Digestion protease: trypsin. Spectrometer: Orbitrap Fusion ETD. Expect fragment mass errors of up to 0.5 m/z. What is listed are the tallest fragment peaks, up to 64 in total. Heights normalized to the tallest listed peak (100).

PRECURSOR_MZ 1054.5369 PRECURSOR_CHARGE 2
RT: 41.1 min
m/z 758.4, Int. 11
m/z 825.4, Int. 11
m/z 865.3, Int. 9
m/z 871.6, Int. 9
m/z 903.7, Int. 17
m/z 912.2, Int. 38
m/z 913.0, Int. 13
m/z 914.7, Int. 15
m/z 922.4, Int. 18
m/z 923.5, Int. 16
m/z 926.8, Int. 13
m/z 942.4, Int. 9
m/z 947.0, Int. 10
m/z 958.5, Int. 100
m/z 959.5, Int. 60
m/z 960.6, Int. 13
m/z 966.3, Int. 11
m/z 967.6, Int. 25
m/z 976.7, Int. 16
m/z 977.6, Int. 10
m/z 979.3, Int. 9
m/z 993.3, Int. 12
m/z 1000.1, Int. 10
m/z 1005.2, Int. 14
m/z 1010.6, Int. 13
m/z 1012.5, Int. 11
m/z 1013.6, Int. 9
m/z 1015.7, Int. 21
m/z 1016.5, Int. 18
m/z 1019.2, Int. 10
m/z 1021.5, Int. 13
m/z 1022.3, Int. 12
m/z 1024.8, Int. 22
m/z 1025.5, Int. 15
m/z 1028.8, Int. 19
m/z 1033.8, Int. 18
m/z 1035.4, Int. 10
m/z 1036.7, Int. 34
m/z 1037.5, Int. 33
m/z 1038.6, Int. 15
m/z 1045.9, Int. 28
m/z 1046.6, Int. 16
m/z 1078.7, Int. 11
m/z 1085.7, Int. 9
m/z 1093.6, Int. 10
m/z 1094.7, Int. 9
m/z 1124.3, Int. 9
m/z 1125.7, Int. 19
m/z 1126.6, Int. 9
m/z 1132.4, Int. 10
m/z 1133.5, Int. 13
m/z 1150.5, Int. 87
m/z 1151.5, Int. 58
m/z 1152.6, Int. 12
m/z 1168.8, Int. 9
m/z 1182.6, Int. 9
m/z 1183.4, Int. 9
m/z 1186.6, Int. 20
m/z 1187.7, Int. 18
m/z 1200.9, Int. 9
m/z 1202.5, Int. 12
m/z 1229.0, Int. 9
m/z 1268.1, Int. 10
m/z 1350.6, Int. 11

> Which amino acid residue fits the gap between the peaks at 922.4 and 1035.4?
The residue matching the gap of 113.0 is leucine or isoleucine (L/I), residue mass 113.1.

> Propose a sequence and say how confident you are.
VGEHNGGRDLDSLHSFVLR
ID confidence: confident
Other contenders: none

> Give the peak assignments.
y8: 958.5
b11: 1150.5
y8 isotope: 959.5
b11 isotope: 1151.5
y16++: 912.2
y10: 1186.6
y10 isotope: 1187.7
b9: 922.4
b11-NH3: 1133.5
y6: 758.4
b13: 1350.6
b10: 1035.4
b11-H2O: 1132.4
y7: 871.6

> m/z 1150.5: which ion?
The peak at m/z 1150.5 comes from b11, that is, the first 11 residues (VGEHNGGRDLD), charge 1+.